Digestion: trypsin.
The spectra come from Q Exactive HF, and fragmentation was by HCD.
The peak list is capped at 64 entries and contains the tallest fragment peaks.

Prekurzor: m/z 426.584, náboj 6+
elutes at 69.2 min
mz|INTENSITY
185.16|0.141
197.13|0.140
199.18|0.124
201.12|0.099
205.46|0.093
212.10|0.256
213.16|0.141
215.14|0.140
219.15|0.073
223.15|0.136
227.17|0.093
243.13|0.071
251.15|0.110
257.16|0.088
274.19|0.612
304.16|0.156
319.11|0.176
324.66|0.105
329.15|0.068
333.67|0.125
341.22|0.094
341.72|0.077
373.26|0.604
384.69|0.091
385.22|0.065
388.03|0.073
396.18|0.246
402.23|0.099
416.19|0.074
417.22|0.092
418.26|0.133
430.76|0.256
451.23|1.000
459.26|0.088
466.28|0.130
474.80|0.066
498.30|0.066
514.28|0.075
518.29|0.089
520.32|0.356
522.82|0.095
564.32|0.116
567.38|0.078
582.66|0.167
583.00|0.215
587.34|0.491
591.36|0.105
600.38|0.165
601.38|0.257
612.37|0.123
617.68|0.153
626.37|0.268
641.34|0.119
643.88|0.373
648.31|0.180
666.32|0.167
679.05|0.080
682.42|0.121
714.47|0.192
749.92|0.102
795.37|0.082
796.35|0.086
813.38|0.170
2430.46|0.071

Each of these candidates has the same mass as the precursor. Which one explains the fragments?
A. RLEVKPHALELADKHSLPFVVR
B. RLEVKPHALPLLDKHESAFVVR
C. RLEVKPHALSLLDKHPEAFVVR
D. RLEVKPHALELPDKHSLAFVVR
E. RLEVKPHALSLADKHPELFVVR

RLEVKPHALELPDKHSLAFVVR (D).

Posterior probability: 0.99
Assignments: 451.23 (internal HALE), 274.19 (y2), 373.26 (y3), 587.34 (b10²⁺), 643.88 (b11²⁺), 520.32 (y4), 430.76 (b7²⁺), 617.68 (b16³⁺), 466.28 (b8²⁺), 591.36 (y5), 749.92 (b13²⁺), 522.82 (b9²⁺), 257.16 (y2-NH3), 679.05 (b18³⁺), 498.30 (b4)